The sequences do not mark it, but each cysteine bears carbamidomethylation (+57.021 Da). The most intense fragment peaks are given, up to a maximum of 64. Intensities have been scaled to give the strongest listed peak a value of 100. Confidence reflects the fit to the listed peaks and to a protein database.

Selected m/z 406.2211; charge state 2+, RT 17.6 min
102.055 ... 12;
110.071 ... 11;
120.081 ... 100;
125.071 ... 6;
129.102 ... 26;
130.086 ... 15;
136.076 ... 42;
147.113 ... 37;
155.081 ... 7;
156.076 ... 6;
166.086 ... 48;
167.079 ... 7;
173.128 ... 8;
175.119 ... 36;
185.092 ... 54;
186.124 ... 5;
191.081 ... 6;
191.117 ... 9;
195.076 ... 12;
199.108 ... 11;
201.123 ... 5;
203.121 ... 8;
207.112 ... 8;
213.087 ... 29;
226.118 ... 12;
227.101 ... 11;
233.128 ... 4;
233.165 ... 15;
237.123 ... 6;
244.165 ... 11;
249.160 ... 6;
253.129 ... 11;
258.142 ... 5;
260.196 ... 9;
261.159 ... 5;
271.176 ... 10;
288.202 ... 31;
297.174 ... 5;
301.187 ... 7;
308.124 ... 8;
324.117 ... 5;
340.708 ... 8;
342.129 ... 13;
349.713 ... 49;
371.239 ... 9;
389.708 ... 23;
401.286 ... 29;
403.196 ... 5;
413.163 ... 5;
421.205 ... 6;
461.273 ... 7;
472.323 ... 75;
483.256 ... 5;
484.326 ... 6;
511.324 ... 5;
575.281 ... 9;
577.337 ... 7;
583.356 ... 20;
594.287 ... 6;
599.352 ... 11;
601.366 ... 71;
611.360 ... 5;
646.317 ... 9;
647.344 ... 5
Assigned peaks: 175.12: y1 +R | 371.24: y3 +PV | 484.33: y4 +L | 599.35: y5 +D | 213.09: b2 +DP | 195.08: b2-H2O | 185.09: a2
Peptide matches:
- DPDLPVR (prob. 0.90)
Calculated mass: 810.4236 Da
Share of listed intensity explained: 15%
Bond coverage: 4 of 6
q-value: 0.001
Measured neutral mass: 810.428 Da
Order not shown by the fragments: D1-P2, P5-V6

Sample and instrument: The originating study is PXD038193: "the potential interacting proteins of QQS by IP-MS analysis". The sample material stems from Arabidopsis thaliana. Proteins were cut into peptides with trypsin. Mass spectrometer: LTQ. Fragmentation method: HCD.